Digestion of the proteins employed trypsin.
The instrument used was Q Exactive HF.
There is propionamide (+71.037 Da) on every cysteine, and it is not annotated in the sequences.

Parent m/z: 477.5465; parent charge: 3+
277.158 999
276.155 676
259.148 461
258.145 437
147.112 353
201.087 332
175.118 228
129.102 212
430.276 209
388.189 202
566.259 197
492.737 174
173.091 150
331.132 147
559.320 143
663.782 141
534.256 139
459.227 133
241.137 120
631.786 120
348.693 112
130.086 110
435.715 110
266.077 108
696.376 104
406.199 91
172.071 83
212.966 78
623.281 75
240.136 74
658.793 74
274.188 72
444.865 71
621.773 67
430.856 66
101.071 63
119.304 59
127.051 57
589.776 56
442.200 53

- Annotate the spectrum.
  101.071  Q immonium
172.071  b2
175.118  y1
274.188  y2
348.693  y6++
430.276  y4
435.715  y7++
492.737  y8++
534.256  y9-CH4SO++
559.320  y5
566.259  y9++
621.773  y10-NH3++
658.793  y11++
696.376  y6

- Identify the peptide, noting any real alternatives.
  1. NGQM[Oxidation]NCHEGVVR, 0.99

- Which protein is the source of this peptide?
  Ribonuclease 4 (RNASE4, P15467), residues 94 to 105.

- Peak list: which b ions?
  b2.

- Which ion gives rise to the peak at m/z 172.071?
  The ion at m/z 172.071 is b2, corresponding to the first 2 residues (NG), charge 1+.

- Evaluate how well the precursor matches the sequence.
  Computed m/z 477.5470, giving -1.0 ppm error.